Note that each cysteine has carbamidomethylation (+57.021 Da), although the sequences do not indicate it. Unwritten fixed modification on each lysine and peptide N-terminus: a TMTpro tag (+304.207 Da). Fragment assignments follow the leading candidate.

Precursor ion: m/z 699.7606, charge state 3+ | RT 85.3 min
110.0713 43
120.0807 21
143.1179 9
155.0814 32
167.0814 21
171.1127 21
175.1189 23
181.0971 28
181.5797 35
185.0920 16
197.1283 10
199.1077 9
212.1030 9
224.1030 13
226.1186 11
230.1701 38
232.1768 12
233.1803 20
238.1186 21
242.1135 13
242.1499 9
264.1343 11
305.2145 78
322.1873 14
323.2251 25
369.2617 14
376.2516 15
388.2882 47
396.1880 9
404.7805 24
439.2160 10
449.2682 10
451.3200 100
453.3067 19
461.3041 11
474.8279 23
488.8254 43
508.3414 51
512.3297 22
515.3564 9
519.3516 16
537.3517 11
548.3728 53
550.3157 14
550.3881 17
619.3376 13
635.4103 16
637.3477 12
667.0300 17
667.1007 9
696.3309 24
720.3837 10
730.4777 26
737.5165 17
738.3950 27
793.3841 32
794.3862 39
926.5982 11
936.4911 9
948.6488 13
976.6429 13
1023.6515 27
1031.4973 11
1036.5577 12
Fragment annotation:
| m/z | ion |
|---|---|
| 451.3200 | y1+ |
| 548.3728 | y2+ |
| 737.5165 | b1+ |
| 369.2617 | b1++ |
| 404.7805 | b2++ |
| 453.3067 | b3++ |
| 976.6429 | b4+ |
| 488.8254 | b4++ |
| 537.3517 | b5++ |
| 635.4103 | b7++ |
| 730.4777 | y4-H3PO4+ |
| 926.5982 | y6-H3PO4+ |
| 1023.6515 | y7-H3PO4+ |
| 512.3297 | y7-H3PO4++ |
| 948.6488 | a4+ |
| 667.1007 | p-H3PO4+++ |
| 305.2145 | cleaved tag |
Proposed sequence: KAPAPPVLS[+79.9663]PK, very strong
Mods: phosphorylation on S9; Elemental formula: C76[13C]21H165N16[15N]6O25P; Error: +0.9 ppm; Bonds covered: 8 of 10; Measured neutral mass: 2096.260 Da

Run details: Biological source: Homo sapiens. Sample conditions: material: cortical organoids. Digest: trypsin. Recorded with HCD fragmentation (instrument: Orbitrap Fusion Lumos).